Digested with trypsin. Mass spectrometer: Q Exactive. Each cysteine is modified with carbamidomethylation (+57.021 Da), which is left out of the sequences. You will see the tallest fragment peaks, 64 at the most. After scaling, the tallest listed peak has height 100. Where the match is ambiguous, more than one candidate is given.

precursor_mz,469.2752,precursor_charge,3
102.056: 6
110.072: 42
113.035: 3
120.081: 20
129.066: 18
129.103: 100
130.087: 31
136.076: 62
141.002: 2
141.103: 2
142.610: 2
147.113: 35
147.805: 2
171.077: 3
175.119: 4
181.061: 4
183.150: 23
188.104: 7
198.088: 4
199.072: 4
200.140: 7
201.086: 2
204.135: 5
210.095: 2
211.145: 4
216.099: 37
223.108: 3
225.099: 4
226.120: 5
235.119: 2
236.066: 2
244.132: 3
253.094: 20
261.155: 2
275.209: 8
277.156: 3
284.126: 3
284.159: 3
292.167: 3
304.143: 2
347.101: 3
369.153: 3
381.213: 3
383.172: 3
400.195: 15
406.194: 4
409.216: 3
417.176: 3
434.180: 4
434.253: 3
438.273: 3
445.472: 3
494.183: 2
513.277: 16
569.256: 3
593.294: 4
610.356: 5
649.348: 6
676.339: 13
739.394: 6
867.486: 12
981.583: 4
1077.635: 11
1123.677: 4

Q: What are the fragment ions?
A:
y1+ 147.113
y2+ 275.209
y3+ 438.273
y5+ 610.356
y6+ 739.394
y7+ 867.486
y7++ 434.253
y9+ 1077.635
b2+ 216.099
y1-H2O+ 129.103
y1-NH3+ 130.087
b2-H2O+ 198.088
b2-NH3+ 199.072
a2+ 188.104
immonium E 102.056
immonium Y 136.076

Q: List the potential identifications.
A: TNLPLKETAYKK
Confidence in the match: very high
Not ruled out: none

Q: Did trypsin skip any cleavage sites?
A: missed=2; after K6 and K11.

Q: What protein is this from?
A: Selenium-dependent molybdenum hydroxylase 1 (xdh, A0A0B7GUE1, Treponema phagedenis), residues 838 to 849.

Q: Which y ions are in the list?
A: y1, y2, y3, y5, y6, y7 and y9.